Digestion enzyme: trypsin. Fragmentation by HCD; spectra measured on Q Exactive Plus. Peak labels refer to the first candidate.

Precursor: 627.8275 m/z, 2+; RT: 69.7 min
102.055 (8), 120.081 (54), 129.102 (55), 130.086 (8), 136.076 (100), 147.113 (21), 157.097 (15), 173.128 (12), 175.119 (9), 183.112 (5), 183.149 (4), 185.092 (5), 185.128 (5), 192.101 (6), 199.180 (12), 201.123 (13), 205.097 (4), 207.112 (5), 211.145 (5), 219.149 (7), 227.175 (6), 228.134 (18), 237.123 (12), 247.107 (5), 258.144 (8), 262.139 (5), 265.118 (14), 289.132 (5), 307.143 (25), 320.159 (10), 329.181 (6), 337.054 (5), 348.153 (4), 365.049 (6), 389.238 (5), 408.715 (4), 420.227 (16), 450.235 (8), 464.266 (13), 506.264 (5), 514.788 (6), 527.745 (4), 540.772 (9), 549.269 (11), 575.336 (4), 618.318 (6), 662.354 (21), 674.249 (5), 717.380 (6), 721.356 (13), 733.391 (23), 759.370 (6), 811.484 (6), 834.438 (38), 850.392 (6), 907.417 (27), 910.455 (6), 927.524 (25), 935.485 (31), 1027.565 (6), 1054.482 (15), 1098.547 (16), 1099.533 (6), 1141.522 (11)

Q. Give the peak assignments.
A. 136.076 Y immonium | 129.102 a2 | 834.438 y7 | 935.485 y8 | 307.143 y2 | 733.391 y6 | 147.113 y1 | 662.354 y5 | 1098.547 y9 | 420.227 y3 | 157.097 b2 | 265.118 internal-YT | 237.123 internal-YT-CO | 549.269 y4 | 320.159 b3 | 540.772 y9-H2O++ | 130.086 y1-NH3 | 102.055 E immonium | 247.107 internal-YT-H2O | 185.128 internal-AL | 289.132 y2-H2O | 408.715 y7-H2O++

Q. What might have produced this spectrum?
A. GVYTTALELC[Carbamidomethyl]K (90%)
Likely co-fragmented peptide: LSFGESQMLDK (2+), giving 201.123 b2 | 262.139 y2 | 506.264 y4 | 721.356 y6 | 850.392 y7 | 907.417 y8 | 1054.482 y9 | 1141.522 y10